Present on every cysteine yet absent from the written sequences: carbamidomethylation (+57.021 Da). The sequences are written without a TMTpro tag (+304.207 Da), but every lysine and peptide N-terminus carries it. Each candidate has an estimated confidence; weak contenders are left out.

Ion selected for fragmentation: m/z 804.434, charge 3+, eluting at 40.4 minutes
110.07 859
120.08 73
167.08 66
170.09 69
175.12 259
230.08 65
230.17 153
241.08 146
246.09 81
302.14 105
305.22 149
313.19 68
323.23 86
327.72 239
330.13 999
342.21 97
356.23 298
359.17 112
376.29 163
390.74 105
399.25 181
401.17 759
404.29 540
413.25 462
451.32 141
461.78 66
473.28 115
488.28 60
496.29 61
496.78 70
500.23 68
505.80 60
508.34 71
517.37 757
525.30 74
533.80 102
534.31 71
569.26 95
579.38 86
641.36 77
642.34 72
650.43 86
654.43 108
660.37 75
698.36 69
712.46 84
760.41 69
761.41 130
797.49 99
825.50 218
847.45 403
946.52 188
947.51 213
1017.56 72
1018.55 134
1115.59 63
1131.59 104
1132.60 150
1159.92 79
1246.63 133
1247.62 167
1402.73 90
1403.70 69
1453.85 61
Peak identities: 175.12 -> y1 +R; 473.28 -> y5; 760.41 -> y7 +TW; 847.45 -> y8 +S; 946.52 -> y9 +V; 1017.56 -> y10 +A; 1131.59 -> y11 +N; 1246.63 -> y12 +D; 1402.73 -> y14 +GV; 404.29 -> b1 +V; 517.37 -> b2 +I; 654.43 -> b3 +H; 327.72 -> b3++; 356.23 -> b4++ +G; 825.50 -> b5 +N; 413.25 -> b5++; 461.78 -> b6++ +P; 533.80 -> b8++ +SG; 342.21 -> y3-NH3; 642.34 -> y6-NH3; 496.29 -> b7-H2O++; 496.78 -> b7-NH3++; 525.30 -> b8-NH3++; 376.29 -> a1; 230.08 -> internal DN; 110.07 -> imm H; 305.22 -> intact tag; 947.51 -> y9 M+1; 1247.62 -> y12 M+1
Potential peptides:
#1 VIHGNPSGVDNAVSTWGGALR, probability 0.99
Modifications: only the fixed ones
Elemental formula: C99[13C]7H168N30[15N]2O32
Calculated mass: 2410.2678 Da
Share of listed intensity explained: 56%
Cleavages seen: 16 of 20
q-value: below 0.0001
From protein: Mevalonate kinase (Mvk, Q9R008)
Measured neutral mass: 2410.280 Da
Stretches of unproven order: T15-W16, G17-L20

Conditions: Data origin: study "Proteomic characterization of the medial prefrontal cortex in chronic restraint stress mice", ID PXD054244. In terms of species, the sample is from Mus musculus. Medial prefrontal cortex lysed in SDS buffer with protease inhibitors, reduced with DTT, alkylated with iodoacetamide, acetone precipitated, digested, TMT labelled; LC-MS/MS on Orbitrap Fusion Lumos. Recorded for this sample: material: medial prefrontal cortex. The enzyme used for digestion was trypsin. Mass spectrometer used: Orbitrap Fusion Lumos.